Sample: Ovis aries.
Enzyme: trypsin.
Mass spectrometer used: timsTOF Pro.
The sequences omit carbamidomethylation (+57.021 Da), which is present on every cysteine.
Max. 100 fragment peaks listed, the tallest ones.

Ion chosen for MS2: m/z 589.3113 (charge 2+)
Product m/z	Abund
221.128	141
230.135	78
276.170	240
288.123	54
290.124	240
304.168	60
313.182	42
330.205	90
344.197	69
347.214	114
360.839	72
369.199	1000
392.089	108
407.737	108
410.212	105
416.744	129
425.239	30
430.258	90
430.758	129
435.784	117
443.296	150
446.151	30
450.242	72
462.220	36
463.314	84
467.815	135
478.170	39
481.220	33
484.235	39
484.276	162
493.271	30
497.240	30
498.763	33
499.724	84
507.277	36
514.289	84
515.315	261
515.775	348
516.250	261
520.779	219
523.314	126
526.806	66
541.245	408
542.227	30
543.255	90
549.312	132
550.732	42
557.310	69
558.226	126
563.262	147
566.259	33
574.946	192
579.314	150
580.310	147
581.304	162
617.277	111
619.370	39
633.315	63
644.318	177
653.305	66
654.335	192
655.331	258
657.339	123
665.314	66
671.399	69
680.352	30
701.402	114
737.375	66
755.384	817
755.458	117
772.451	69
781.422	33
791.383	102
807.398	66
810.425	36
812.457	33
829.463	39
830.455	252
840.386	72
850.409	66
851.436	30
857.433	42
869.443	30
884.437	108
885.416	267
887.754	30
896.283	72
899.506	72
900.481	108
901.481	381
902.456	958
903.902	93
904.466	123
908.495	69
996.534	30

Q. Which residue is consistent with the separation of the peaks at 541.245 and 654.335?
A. They sit 113.090 apart, and that matches leucine or isoleucine (L/I) (residue mass 113.084).

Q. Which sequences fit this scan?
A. FKFTIGDHGR
Estimated confidence: very strong
Lower-ranked matches: none close

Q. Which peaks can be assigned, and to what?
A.
276.170	b2
369.199	y3
484.235	y4
515.775	y9^2+
541.245	y5
580.310	prec-H2O^2+
619.370	b5-H2O
654.335	y6
737.375	y7-H2O
755.384	y7
884.437	y8-H2O
885.416	y8-NH3
902.456	y8

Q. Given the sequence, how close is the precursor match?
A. m/z (calc) = 589.3093; error = +3.4 ppm.

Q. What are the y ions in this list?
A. y3, y4, y5, y6, y7, y8 and y9.

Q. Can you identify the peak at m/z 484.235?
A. The peak at m/z 484.235 comes from y4, that is, the last 4 residues (DHGR), charge 1+.